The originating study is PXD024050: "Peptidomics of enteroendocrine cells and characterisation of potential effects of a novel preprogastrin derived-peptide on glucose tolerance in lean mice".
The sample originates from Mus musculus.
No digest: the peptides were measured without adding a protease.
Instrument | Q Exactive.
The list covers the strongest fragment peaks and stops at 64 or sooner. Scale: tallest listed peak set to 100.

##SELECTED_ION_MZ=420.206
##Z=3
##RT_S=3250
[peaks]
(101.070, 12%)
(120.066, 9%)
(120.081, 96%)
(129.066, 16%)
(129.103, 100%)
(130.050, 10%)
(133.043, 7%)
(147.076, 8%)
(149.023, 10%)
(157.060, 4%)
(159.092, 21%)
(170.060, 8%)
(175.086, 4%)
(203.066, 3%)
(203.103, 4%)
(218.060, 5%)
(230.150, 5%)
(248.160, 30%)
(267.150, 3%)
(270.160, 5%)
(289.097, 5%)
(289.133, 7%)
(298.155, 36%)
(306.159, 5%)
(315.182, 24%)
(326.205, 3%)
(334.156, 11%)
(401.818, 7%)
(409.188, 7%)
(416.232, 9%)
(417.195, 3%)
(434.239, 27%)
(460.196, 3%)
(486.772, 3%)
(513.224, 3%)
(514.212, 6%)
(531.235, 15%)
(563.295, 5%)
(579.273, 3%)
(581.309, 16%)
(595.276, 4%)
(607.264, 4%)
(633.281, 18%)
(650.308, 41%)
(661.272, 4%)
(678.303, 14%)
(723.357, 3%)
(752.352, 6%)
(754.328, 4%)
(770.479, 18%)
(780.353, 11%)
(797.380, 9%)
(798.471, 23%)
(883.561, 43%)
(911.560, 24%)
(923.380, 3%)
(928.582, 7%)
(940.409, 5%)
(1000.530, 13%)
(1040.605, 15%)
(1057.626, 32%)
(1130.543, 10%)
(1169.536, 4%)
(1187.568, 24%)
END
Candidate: AGC[Carbamidomethyl]KNFFWKT
Certainty: 99%
Theoretical neutral mass: 1257.5965 Da | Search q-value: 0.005 | Source protein: Somatostatin (Sst, P60041) | Location: 103-112 | Protein's organism: Mus musculus | Observed mass: 1257.596 Da
Fragment annotation: 120.081 = imm(F), 650.308 = a6+, 248.160 = y2+, 434.239 = y3+, 1187.568 = y9+, 159.092 = imm(W), 129.066 = b2+, 581.309 = y4+, 531.235 = b5+, 678.303 = b6+, 101.070 = a2+, 1130.543 = y8+, 120.066 = y1+, 416.232 = y3-H2O+, 409.188 = internal NFF, 133.043 = imm(C(cam)), 514.212 = b5-NH3+, 230.150 = y2-H2O+, 563.295 = y4-H2O+, 289.097 = b3+, 661.272 = b6-NH3+, 417.195 = b4+, 460.196 = internal GC[Carbamidomethyl]KN, 513.224 = b5-H2O+